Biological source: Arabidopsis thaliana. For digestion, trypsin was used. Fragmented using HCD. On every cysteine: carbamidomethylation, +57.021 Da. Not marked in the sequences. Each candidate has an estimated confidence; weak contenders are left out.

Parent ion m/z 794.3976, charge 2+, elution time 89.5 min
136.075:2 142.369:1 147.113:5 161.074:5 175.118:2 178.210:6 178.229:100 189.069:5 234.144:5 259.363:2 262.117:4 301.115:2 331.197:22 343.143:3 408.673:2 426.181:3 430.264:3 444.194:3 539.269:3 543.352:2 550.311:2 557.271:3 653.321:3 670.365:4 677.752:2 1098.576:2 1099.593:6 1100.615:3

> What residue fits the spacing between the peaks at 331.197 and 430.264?
The gap equals 99.067 and corresponds to valine (V), which has a residue mass of 99.068.

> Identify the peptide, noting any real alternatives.
GMADNPMNTILVPSK [almost certain]

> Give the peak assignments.
147.11 y1, 161.07 a2, 189.07 b2, 234.14 y2, 301.12 internal ADN, 331.20 y3, 343.14 internal NPM, 430.26 y4, 543.35 y5, 550.31 y10^2+, 557.27 internal PMNTI

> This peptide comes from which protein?
Protein HOTHEAD (HTH, Q9S746), residues 330 to 344; number of other genes with the same peptide: 3.

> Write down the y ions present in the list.
y1, y2, y3, y4, y5 and y10.

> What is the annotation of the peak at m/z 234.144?
At m/z 234.144 the ion is y2, which denotes the last 2 residues (SK), charge 1+.